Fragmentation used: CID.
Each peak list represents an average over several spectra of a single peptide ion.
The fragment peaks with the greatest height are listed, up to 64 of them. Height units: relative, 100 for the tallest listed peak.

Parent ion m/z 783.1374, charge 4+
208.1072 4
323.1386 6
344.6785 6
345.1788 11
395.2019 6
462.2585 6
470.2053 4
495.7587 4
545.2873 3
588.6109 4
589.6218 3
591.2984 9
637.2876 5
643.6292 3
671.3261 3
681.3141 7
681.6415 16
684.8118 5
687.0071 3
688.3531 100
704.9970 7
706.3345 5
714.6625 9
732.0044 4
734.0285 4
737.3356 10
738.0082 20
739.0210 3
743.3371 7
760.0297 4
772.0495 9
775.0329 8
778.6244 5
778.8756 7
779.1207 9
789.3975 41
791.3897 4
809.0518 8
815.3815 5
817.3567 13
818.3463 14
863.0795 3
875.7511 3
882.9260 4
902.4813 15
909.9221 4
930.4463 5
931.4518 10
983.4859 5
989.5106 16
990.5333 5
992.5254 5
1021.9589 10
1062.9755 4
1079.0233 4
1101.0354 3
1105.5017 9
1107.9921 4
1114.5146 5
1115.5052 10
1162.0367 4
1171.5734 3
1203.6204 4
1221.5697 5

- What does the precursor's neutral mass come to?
  3128.520 Da, where the mass equals 4 times (m/z − 1.00728).

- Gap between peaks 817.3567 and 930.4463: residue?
  The gap equals 113.0896 and corresponds to leucine or isoleucine (L/I), which has a residue mass of 113.0841.

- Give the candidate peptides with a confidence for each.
  ANHFFAELPDKDLHQYDVSITPEVTSR (near certain)

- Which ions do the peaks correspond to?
  462.2585: y4
591.2984: y5
688.3531: y6
344.6785: y6++
789.3975: y7
395.2019: y7++
902.4813: y8
989.5106: y9
1203.6204: y11
734.0285: y19+++
323.1386: b3
470.2053: b4
817.3567: b7
930.4463: b8
588.6109: b15+++
681.3141: b17+++
1114.5146: b19++
743.3371: b19+++
1221.5697: b21++
345.1788: y3-H2O
671.3261: y6-NH3
684.8118: b12-NH3++
1105.5017: b19-H2O++
1162.0367: b20-H2O++
778.6244: precursor-H2O++++
778.8756: precursor-NH3++++
706.3345: int. PDKDLH
681.6415: b17+++ iso1
779.1207: precursor-NH3++++ iso1
818.3463: b7 iso1

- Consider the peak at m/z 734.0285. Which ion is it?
  The signal at m/z 734.0285 corresponds to y19+++, namely the last 19 residues (PDKDLHQYDVSITPEVTSR), charge 3+.

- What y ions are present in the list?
  y4, y5, y6, y7, y8, y9, y11 and y19.

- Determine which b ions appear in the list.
  b3, b4, b7, b8, b15, b17, b19 and b21.